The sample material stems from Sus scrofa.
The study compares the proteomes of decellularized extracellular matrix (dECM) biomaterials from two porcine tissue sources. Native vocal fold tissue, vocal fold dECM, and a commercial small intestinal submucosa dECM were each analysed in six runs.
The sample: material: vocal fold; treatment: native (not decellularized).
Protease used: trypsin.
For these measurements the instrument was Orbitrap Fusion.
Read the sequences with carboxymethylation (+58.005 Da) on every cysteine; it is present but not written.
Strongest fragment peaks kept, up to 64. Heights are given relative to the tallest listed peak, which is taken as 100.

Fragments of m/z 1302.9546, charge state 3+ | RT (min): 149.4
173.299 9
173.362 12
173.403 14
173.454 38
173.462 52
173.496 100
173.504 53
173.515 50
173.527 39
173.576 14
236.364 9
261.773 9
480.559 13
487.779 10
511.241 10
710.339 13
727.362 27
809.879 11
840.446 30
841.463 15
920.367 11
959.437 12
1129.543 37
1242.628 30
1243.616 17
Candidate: QIQDLEIPSVEVDPCGDAQAAAEGAVLGLYEYDELK
Reliability: 0.60
Neutral mass: 3905.842 Da
What each peak is:
m/z 959.437: y(7)
m/z 1129.543: y(9) +GL
m/z 1242.628: y(10) +L
m/z 727.362: b(6)
m/z 840.446: b(7) +I
m/z 710.339: b(6)-NH3